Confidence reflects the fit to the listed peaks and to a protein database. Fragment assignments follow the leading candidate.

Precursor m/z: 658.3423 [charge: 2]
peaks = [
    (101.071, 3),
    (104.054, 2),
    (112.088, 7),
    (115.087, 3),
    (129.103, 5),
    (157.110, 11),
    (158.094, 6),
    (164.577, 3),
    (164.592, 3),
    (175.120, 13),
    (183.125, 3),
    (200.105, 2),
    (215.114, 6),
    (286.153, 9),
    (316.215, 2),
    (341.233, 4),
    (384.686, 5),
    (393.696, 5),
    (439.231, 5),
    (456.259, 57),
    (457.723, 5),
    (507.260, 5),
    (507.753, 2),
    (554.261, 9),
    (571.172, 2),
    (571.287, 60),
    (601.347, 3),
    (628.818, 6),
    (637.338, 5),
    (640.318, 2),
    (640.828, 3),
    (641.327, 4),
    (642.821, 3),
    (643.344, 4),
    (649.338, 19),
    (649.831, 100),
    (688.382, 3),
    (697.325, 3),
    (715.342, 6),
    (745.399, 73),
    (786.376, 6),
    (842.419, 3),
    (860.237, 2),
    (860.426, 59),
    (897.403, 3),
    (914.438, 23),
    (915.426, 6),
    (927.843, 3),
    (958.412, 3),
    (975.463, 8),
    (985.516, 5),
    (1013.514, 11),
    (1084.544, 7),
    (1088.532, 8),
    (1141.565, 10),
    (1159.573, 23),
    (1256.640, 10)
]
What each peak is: 649.83 -> parent-NH3++, 745.40 -> y8, 571.29 -> b5, 860.43 -> y9, 456.26 -> b4, 1159.57 -> y12, 914.44 -> b9, 649.34 -> parent-H2O++, 175.12 -> y1, 1013.51 -> b10, 157.11 -> y1-H2O, 1141.57 -> b12, 286.15 -> y3-NH3, 554.26 -> b5-NH3, 975.46 -> y10, 1088.53 -> y11, 112.09 -> R-NH3 immonium, 1084.54 -> b11, 158.09 -> y1-NH3, 786.38 -> b8, 715.34 -> b7, 215.11 -> y2-NH3, 507.26 -> b10++, 457.72 -> b9++, 393.70 -> b8++, 384.69 -> b8-H2O++, 439.23 -> b4-NH3, 985.52 -> a10, 341.23 -> b3, 897.40 -> b9-NH3, 697.33 -> b7-H2O, 842.42 -> y9-H2O, 101.07 -> Q immonium, 601.35 -> y6, 688.38 -> y7, 200.11 -> int(AQ)
Rank 1: RAIDDGSAQVAGR, probability 99%
Chemical formula: C52H90N20O20; Precursor error: +4.6 ppm; Share of listed intensity explained: 89%; Bonds covered: 12 of 12; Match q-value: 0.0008; Measured neutral mass: 1314.670 Da; Stretches of unproven order: none

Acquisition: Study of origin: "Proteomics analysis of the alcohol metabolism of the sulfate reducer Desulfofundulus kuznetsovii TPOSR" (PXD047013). The sample was obtained from Desulfofundulus sp. TPOSR. Conditions of this sample: strain: TPOSR (DSM 110707); genome: GCF_011393055.1; material: cells; treatment: methanol (20 mM) as electron donor; time: mid-exponential phase. Protease: trypsin. Fragmentation was carried out by HCD, with Orbitrap Exploris 480 as the instrument.